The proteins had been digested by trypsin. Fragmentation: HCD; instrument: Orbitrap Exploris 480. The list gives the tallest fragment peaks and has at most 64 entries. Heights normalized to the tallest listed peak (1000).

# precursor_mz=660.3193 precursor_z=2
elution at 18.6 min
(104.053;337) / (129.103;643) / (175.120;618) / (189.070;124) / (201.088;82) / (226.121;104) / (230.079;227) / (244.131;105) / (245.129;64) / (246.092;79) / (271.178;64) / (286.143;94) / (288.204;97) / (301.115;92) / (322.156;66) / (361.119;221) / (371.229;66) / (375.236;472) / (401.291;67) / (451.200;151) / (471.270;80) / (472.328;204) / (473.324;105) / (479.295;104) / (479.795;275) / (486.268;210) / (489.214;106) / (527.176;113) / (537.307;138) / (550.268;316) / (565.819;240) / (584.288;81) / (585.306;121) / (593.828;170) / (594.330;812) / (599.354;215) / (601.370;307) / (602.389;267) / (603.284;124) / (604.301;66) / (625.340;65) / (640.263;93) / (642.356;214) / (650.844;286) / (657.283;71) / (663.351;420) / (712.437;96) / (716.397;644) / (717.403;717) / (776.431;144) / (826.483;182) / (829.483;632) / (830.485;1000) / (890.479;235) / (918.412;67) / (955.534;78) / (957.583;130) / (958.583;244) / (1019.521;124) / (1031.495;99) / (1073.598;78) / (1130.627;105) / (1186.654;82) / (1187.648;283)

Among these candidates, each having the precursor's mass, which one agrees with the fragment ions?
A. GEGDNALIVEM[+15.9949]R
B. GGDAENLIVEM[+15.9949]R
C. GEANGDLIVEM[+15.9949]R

GGDAENLIVEM[+15.9949]R, choice B. Number of matched b and y ions: 7 for A, 11 for B and 7 for C.

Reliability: 99%
Peak identities: [(175.120, "y1"), (322.156, "y2"), (451.200, "y3"), (550.268, "y4"), (663.351, "y5"), (776.431, "y6"), (890.479, "y7"), (1019.521, "y8"), (230.079, "b3"), (301.115, "b4"), (657.283, "b7"), (486.268, "y4-CH4SO"), (599.354, "y5-CH4SO"), (712.437, "y6-CH4SO"), (826.483, "y7-CH4SO"), (527.176, "b6-NH3"), (640.263, "b7-NH3"), (104.053, "Imm-M")]
Probable co-eluting peptide: MGGDKLDEAIIR (2+, m/z 659.35): b2 189.070, b3 246.092, y2 288.204, b4 361.119, y3 401.291, y4 472.328, b5 489.214, y5 601.370, y6 716.397, y7 829.483, y11 1186.654